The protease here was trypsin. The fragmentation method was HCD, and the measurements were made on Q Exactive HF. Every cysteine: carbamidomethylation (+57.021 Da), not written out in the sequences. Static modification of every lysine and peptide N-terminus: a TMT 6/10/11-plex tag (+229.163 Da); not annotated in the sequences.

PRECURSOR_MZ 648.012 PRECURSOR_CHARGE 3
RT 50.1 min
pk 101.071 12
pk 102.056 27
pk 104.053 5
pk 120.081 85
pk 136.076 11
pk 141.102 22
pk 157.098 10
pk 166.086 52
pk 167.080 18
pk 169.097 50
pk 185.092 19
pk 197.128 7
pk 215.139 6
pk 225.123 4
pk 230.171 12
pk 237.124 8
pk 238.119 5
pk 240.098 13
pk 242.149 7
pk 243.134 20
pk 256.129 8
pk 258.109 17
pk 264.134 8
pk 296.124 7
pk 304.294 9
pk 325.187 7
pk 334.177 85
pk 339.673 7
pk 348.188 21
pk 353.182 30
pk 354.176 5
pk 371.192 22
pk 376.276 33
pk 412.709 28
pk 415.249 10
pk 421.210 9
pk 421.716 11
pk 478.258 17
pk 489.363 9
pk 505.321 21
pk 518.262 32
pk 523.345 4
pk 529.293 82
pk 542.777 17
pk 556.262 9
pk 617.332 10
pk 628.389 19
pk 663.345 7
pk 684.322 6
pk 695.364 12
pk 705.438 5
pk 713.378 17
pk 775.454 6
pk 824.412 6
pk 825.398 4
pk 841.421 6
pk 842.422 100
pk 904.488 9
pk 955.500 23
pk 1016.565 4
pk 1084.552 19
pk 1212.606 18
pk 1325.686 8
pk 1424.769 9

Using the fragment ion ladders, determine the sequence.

Given a precursor m/z of 648.012 and a charge of 3+, the neutral mass equals 1941.014 Da.

Reading the y ions from the C-terminus, with water plus a proton (19.018) as the start:
y1 166.086: +147.068 = F
y2 237.124: +71.038 = A
y3 334.177: +97.053 = P
y4 421.210: +87.033 = S
y5 518.262: +97.052 = P
y6 617.332: +99.070 = V
From the last y ion up to MH+: 1324.69 = a gap that this step does not resolve

b series | from N-terminus | start H+ (1.007):
b2 415.249: +414.242 = tentatively A + N, or G + Q, after taking off the terminal +229.16, order unknown
b3 529.293: +114.044 = N
b5 713.378: +184.085 = tentatively P + S, order unknown
b6 842.422: +129.044 = E
b7 955.500: +113.078 = L/I
b8 1084.552: +129.052 = E
b9 1212.606: +128.054 = Q
b10 1325.686: +113.080 = L/I
b11 1424.769: +99.083 = V

The steps fix <414.242>N<184.085>ELEQLVPSPAF, where a mass stands for residues that they leave open. L = Leu or Ile.

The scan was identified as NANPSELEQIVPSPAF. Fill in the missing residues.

The gap of 414.242 is (+229.16)-NA, calculated 414.243.
The gap of 184.085 is PS, calculated 184.085.
The peptide's calculated mass is 1941.005 Da.

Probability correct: 0.99
Matched peaks:
- 101.071: imm(Q)
- 102.056: imm(E)
- 120.081: imm(F)
- 141.102: internal PA-CO
- 157.098: internal PS-CO
- 166.086: y1
- 167.080: internal PS-H2O
- 169.097: internal PA
- 185.092: internal PS
- 197.128: internal VP
- 215.139: internal EL-CO
- 225.123: internal EL-H2O
- 230.171: tag ion
- 237.124: y2
- 238.119: internal SPA-H2O
- 240.098: internal EQ-H2O
- 242.149: internal QI
- 243.134: internal EL
- 256.129: internal SPA
- 258.109: internal EQ
- 334.177: y3
- 353.182: internal PSPA
- 371.192: internal LEQ
- 415.249: b2
- 421.210: y4
- 518.262: y5
- 529.293: b3
- 556.262: internal PSELE
- 617.332: y6
- 684.322: internal PSELEQ
- 695.364: b5-H2O
- 713.378: b5
- 824.412: b6-H2O
- 825.398: b6-NH3
- 842.422: b6
- 955.500: b7
- 1084.552: b8
- 1212.606: b9
- 1325.686: b10
- 1424.769: b11